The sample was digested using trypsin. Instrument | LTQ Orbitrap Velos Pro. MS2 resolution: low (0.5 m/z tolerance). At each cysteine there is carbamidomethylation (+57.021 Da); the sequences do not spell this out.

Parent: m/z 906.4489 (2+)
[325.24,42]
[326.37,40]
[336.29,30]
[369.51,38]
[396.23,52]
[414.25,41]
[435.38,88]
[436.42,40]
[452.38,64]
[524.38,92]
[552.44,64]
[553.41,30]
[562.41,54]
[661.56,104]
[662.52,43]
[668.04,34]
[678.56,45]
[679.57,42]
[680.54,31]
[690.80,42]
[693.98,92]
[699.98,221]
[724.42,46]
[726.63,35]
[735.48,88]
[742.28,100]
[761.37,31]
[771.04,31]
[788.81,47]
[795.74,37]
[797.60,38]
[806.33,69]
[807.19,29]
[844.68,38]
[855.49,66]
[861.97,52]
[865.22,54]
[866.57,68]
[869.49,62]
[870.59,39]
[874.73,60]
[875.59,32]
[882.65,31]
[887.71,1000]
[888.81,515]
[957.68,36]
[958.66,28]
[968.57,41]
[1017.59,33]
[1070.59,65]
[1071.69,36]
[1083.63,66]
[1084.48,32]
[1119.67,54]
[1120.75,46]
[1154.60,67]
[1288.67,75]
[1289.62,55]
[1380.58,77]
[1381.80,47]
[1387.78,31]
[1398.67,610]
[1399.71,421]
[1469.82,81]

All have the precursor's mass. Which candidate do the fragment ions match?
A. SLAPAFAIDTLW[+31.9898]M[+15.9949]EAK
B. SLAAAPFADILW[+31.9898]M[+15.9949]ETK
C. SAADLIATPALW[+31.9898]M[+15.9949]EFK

Option B: SLAAAPFADILW[+31.9898]M[+15.9949]ETK.

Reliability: 90%
Labelled peaks: {"524.38": "y4", "742.28": "y5", "855.49": "y6", "968.57": "y7", "1083.63": "y8", "1154.60": "y9", "1398.67": "y11", "699.98": "y11^2+", "1469.82": "y12", "735.48": "y12^2+", "771.04": "y13^2+", "414.25": "b5", "957.68": "b10", "1070.59": "b11", "1288.67": "b12", "724.42": "y5-18", "325.24": "b4-18", "396.23": "b5-18", "1071.69": "b11 isotope", "1084.48": "y8 isotope", "1289.62": "b12 isotope", "1399.71": "y11 isotope"}